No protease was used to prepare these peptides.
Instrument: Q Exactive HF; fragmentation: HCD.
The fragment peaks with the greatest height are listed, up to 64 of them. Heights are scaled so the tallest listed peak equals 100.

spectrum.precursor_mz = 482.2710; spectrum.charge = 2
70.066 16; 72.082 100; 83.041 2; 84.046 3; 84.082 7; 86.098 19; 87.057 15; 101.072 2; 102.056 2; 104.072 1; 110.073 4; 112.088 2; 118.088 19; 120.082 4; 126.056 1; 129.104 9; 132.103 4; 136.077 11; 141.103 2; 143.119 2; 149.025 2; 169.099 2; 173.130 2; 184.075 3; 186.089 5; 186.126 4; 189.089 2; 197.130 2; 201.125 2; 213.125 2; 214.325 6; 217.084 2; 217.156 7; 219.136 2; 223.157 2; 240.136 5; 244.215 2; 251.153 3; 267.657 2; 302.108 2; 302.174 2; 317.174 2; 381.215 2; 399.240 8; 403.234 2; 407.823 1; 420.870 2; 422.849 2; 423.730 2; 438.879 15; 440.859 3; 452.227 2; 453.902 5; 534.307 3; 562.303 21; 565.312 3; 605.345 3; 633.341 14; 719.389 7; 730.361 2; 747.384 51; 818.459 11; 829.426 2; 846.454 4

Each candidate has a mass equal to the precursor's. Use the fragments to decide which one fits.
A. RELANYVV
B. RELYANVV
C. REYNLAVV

Best fit: B

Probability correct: 99%
Peak annotations: 72.08 = Imm-V, 84.05 = Imm-E-H2O, 86.10 = Imm-L/I, 87.06 = Imm-N, 102.06 = Imm-E, 112.09 = Imm-R-NH3, 118.09 = y1, 136.08 = Imm-Y, 186.09 = internal AN, 217.16 = y2, 317.17 = b5++, 399.24 = b3, 423.73 = b7++, 534.31 = a4, 562.30 = b4, 605.35 = a5, 633.34 = b5, 719.39 = a6, 730.36 = b6-NH3, 747.38 = b6, 818.46 = a7, 829.43 = b7-NH3, 846.45 = b7